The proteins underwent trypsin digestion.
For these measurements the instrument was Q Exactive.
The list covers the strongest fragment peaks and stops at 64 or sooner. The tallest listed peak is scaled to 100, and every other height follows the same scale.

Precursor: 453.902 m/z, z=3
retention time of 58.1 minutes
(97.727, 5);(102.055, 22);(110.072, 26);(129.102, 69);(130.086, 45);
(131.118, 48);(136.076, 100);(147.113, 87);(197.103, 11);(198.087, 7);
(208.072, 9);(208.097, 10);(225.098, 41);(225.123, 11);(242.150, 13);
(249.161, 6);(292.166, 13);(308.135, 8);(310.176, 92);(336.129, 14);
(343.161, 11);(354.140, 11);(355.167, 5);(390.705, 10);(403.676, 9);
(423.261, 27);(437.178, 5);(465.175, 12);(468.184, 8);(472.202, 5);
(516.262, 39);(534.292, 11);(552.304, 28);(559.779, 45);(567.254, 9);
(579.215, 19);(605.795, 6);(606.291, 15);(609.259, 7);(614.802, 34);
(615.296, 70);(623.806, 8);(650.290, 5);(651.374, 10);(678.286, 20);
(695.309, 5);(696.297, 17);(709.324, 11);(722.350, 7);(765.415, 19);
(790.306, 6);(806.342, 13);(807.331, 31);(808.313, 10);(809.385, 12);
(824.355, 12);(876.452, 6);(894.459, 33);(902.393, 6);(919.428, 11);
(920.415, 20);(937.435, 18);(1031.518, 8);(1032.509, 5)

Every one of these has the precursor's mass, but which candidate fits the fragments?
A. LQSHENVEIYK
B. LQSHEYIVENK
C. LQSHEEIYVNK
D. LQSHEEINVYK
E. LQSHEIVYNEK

Select A (LQSHENVEIYK).

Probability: 99%
Explained peaks:
Y immonium 136.076
y2 310.176
y1 147.113
y10-NH3++ 615.296
y1-H2O 129.102
y9++ 559.779
y1-NH3 130.086
internal SH 225.098
y8++ 516.262
y10-H2O++ 614.802
y7 894.459
y4 552.304
y3 423.261
H immonium 110.072
E immonium 102.055
b8-NH3 920.415
y6 765.415
b8 937.435
internal SHE-H2O 336.129
y2-H2O 292.166
b2 242.150
b2-NH3 225.123
internal SH-CO 197.103
internal ENV 343.161
b6 709.324
y4-H2O 534.292
internal SHE 354.140
b8-H2O 919.428
y5 651.374
y10++ 623.806
y8 1031.518
internal SHEN 468.184
y7-H2O 876.452
b6++ 355.167
internal ENVE 472.202
b9-H2O 1032.509